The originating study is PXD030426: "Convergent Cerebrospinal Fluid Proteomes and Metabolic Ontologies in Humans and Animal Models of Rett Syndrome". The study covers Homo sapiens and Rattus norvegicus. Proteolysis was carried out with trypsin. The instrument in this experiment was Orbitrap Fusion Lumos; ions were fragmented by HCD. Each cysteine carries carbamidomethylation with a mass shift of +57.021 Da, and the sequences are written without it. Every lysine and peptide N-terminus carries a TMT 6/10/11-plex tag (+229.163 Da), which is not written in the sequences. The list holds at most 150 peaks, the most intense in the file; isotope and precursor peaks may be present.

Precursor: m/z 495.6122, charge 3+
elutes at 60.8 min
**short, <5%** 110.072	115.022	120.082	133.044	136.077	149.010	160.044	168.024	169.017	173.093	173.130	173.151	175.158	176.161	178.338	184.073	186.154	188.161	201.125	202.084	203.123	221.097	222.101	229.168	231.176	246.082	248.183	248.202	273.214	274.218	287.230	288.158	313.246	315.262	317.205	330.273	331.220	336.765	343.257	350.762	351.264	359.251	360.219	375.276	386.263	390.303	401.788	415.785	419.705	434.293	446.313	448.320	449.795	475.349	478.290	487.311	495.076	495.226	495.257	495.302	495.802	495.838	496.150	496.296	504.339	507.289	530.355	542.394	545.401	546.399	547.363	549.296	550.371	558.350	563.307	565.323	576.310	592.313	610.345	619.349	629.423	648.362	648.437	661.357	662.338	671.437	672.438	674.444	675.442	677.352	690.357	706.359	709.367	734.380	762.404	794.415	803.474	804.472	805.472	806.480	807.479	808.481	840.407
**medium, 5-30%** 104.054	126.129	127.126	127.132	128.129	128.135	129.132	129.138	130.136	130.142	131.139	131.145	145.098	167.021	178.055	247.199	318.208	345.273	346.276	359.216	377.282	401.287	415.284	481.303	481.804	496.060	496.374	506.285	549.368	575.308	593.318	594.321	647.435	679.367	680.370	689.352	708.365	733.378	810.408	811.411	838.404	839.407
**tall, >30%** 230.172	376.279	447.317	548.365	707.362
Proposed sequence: EFSNMVTAK
Certainty: very high, 99%
Formula: C60[13C]8H111N13[15N]2O19S
Calculated mass: 1483.8110 Da
Precursor error: +2.5 ppm
Share of listed intensity explained: 73%
Backbone bonds with an ion: 8 of 8
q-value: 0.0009
Protein: Neuroserpin (SERPINI1, Q99574)
Protein positions: 92-100
Species: Homo sapiens
Precursor neutral mass: 1483.815 Da
Order taken from the database: none
Assignments: 104.05 (imm. M), 120.08 (imm. F), 126.13 (reporter), 127.13 (reporter), 127.13 (reporter), 128.13 (reporter), 128.14 (reporter), 129.13 (reporter), 129.14 (reporter), 130.14 (reporter), 130.14 (reporter), 131.14 (reporter), 131.15 (reporter), 145.10 (internal TA-CO), 173.09 (internal TA), 173.13 (internal VT-CO), 184.07 (internal SN-H2O), 201.13 (internal VT), 202.08 (internal SN), 230.17 (intact tag), 231.18 (intact tag M+1), 331.22 (a1+), 359.22 (b1+), 359.25 (y1-NH3+), 360.22 (b1+ M+1), 376.28 (y1+), 377.28 (y1+ M+1), 447.32 (y2+), 448.32 (y2+ M+1), 478.29 (a2+), 506.29 (b2+), 507.29 (b2+ M+1), 530.36 (y3-H2O+), 548.37 (y3+), 549.37 (y3+ M+1), 550.37 (y3+ M+2), 565.32 (a3+), 575.31 (b3-H2O+), 576.31 (b3-H2O+ M+1), 593.32 (b3+), 594.32 (b3+ M+1), 629.42 (y4-H2O+), 647.44 (y4+), 648.44 (y4+ M+1), 679.37 (a4+), 680.37 (a4+ M+1), 689.35 (b4-H2O+), 690.36 (b4-H2O+ M+1), 707.36 (b4+), 708.37 (b4+ M+1), 709.37 (b4+ M+2), 810.41 (a5+), 811.41 (a5+ M+1), 838.40 (b5+), 839.41 (b5+ M+1), 840.41 (b5+ M+2)